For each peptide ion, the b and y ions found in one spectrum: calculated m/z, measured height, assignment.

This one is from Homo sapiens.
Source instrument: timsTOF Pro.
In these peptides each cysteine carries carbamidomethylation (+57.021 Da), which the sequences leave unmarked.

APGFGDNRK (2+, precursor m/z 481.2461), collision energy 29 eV
373.19	511	b4
417.26	131	y3
532.28	357	y4
589.31	928	y5
736.37	797	y6
793.40	999	y7
815.38	333	b8
890.45	285	y8

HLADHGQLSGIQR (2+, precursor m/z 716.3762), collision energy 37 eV
303.18	641	y2
322.19	552	b3
560.32	403	y5
574.27	388	b5
673.40	790	y6
801.46	999	y7
858.48	969	y8
872.44	760	b8
995.54	954	y9
1110.57	731	y10
1181.60	343	y11
1257.63	432	b12

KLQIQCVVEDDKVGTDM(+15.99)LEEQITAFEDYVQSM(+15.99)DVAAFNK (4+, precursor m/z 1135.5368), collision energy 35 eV
408.22	999	y3
479.26	681	y4
550.30	620	y5
764.39	363	y7
771.42	575	b6
911.43	166	y8

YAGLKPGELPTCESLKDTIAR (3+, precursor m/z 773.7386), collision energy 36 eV
235.11	401	b2
292.13	646	b3
359.24	245	y3
405.21	443	b4
460.29	706	y4
533.31	407	b5
575.31	305	y5
596.80	508	y10^2
630.36	197	b6
647.33	449	y11^2
695.85	544	y12^2
703.41	539	y6
752.36	305	b14^2
752.40	401	y13^2
816.43	353	b8
816.49	275	y7
893.95	999	y16^2
903.53	395	y8
929.51	622	b9
958.00	371	y17^2
1014.54	347	y18^2
1032.57	144	y9
1043.05	215	y19^2
1073.05	245	b20^2
1127.61	66	b11
1192.60	66	y10
1293.65	66	y11
1390.70	239	y12

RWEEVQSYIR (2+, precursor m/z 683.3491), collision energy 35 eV
288.20	423	y2
343.19	378	b2
472.23	451	b3
538.30	119	y4
601.27	999	b4
666.36	282	y5
700.34	333	b5
765.43	401	y6
828.40	158	b6
894.47	158	y7
915.43	677	b7
1023.51	119	y8
1078.50	378	b8
1191.58	124	b9
1209.59	56	y9

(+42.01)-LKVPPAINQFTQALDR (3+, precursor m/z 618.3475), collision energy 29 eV
284.20	248	b2
290.15	346	y2
324.71	886	b6^2
381.25	466	b7^2
383.27	406	b3
403.23	210	y3
438.27	413	b8^2
474.27	691	y4
480.32	398	b4
489.75	548	y8^2
602.33	639	y5
603.32	240	y10^2
648.41	436	b6
687.36	330	y12^2
703.37	999	y6
735.89	601	y13^2
761.49	173	b7
850.44	421	y7
978.50	736	y8
1003.59	240	b9
1092.54	383	y9

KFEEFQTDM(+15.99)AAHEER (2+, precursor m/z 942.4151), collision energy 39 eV
405.21	487	b3
433.20	807	y3
534.26	999	b4
570.26	743	y4
681.32	794	b5
712.34	346	y6
809.38	269	b6
859.37	563	y7
910.43	423	b7
974.40	128	y8
1025.46	807	b8
1075.45	512	y9
1203.51	448	y10
1314.57	397	b11
1350.57	551	y11
1580.67	371	b13

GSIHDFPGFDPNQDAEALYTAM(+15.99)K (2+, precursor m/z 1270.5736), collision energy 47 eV
365.19	749	y3
395.20	478	b4
466.23	999	y4
510.23	619	b5
629.30	315	y5
657.30	380	b6
742.38	109	y6
754.35	119	b7
813.42	434	y7
942.46	695	y8
958.44	586	b9
1073.47	521	b10
1128.52	554	y10
1256.58	261	y11
1467.68	130	y13